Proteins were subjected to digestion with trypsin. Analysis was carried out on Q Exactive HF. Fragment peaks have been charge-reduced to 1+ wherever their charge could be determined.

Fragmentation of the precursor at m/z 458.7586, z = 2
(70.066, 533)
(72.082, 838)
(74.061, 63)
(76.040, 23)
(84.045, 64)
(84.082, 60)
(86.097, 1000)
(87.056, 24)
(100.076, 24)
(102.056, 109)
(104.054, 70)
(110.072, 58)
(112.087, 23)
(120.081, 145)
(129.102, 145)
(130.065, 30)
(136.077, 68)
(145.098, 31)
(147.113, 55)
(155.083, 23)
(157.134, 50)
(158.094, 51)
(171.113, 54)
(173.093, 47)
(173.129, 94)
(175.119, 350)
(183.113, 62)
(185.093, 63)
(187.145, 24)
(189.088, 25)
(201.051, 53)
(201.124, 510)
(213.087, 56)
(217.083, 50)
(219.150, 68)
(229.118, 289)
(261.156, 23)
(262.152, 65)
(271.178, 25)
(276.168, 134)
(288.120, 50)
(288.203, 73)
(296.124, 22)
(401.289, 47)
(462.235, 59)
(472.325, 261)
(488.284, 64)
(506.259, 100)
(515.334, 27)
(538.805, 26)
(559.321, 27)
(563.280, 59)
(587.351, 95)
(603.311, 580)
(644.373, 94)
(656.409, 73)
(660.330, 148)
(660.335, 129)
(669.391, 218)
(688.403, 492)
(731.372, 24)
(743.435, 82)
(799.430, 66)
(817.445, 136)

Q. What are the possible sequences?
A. VETDALLR
ID confidence: 99%

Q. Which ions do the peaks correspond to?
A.
Imm-V	72.08
Imm-T	74.06
Imm-E-H2O	84.05
Imm-L/I	86.10
Imm-E	102.06
Imm-R-NH3	112.09
y1-NH3	158.09
y1	175.12
int. TD-CO	189.09
a2	201.12
int. TD	217.08
b2	229.12
y2-NH3	271.18
int. TDA	288.12
y2	288.20
y3	401.29
y4	472.33
y5	587.35
y6	688.40
y7-H2O	799.43
y7	817.45

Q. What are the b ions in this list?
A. b2.

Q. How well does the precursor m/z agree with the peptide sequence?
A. Calculation gives m/z 458.7585, hence an error of +0.1 ppm.